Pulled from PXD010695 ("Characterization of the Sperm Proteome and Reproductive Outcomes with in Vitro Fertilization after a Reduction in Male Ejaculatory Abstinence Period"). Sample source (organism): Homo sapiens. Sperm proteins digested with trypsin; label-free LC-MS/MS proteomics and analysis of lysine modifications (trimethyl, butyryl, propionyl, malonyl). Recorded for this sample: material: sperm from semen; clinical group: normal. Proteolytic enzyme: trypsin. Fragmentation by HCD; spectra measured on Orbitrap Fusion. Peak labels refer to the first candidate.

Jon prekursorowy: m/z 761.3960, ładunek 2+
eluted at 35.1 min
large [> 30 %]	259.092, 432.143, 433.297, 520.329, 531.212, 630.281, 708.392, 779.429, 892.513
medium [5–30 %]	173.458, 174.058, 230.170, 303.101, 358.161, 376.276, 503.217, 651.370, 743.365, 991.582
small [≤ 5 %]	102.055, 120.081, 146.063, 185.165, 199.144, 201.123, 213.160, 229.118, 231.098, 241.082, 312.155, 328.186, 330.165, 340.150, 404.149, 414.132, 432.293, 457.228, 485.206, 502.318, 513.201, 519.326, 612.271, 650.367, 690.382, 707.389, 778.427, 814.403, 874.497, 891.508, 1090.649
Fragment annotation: 376.276 = y1 | 433.297 = y2 | 520.329 = y3 | 651.370 = y4 | 708.392 = y5 | 779.429 = y6 | 892.513 = y7 | 991.582 = y8 | 1090.649 = y9 | 174.058 = b1 | 303.101 = b2 | 432.143 = b3 | 531.212 = b4 | 630.281 = b5 | 743.365 = b6 | 814.403 = b7 | 502.318 = y3-H2O | 690.382 = y5-H2O | 874.497 = y7-H2O | 414.132 = b3-H2O | 513.201 = b4-H2O | 612.271 = b5-H2O | 146.063 = a1 | 404.149 = a3 | 503.217 = a4 | 185.165 = VI-CO internal | 199.144 = VV internal | 201.123 = EV-CO internal | 213.160 = VI internal | 229.118 = EV internal | 231.098 = EE-CO internal | 241.082 = EE-H2O internal | 259.092 = EE internal | 328.186 = EVV internal | 340.150 = EEV-H2O internal | 358.161 = EEV internal | 457.228 = EEVV internal | 102.055 = imm E | 230.170 = whole tag
Call: (ac)-MEEVVIAGMSGK(tmt), probability 0.99
Chemical formula: C62[13C]4H113N14[15N]O21S2
Calculated monoisotopic mass: 1520.7781 Da
Share of listed intensity explained: 96%
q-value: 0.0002
Protein: Fatty acid synthase (FASN, P49327)
Measured neutral mass: 1520.777 Da
Order taken from the database: none